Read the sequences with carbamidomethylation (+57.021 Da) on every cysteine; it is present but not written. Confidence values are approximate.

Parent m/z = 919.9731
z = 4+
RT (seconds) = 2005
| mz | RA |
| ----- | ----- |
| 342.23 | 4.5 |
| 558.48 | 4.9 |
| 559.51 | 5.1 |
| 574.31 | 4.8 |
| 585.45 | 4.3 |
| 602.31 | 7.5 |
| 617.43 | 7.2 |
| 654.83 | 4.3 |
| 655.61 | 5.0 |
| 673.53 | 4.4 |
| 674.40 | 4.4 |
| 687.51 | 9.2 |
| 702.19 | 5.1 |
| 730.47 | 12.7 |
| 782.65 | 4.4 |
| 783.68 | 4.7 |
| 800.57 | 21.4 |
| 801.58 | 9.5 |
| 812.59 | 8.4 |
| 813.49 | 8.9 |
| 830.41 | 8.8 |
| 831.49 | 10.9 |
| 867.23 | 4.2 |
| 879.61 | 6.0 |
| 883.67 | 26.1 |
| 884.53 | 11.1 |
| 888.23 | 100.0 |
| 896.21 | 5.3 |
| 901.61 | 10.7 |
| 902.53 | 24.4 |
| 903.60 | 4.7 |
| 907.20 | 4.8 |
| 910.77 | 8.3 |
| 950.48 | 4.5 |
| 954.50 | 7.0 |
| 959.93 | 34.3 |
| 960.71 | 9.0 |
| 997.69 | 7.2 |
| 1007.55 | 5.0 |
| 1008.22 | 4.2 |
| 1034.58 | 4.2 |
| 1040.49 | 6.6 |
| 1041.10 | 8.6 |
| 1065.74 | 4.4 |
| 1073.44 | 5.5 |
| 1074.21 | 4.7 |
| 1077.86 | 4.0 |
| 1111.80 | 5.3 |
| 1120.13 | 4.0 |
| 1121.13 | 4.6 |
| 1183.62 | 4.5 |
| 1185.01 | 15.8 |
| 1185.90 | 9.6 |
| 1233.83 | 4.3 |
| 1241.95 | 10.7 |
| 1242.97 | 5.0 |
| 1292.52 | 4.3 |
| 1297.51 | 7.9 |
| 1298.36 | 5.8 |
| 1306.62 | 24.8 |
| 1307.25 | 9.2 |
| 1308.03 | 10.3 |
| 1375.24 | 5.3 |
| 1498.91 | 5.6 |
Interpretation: EWIVENQ[Deamidated]VNRPRFNAINASENEHQIEVVGRK (25%); alternatively EWIVEN[Deamidated]QVNRPRFNAINASENEHQIEVVGRK (25%); alternatively EWIVENQVN[Deamidated]RPRFNAINASENEHQIEVVGRK (10%); alternatively EWIVENQVNRPRFNAINASENEHQIEVVGRK as its M+1 isotope (10%)
Marked peaks for the leading candidate:
342.23: y3-H2O
558.48: y5
654.83: y11++
687.51: y6
800.57: y7
801.58: y7 isotope
959.93: b24+++
1065.74: y9
1185.01: b20++
1241.95: b21++
1306.62: b22++
1375.24: b23++

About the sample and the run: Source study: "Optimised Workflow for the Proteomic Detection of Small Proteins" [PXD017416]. Origin (species): Bacillus subtilis subsp. subtilis str. 168. Recorded for this sample: strain: 168 trp+; material: cells (intracellular proteins); extract: Lys-C digest; method: LTQ Orbitrap Elite, CID. Dissociation method: CID. Expect fragment mass errors of up to 0.5 m/z.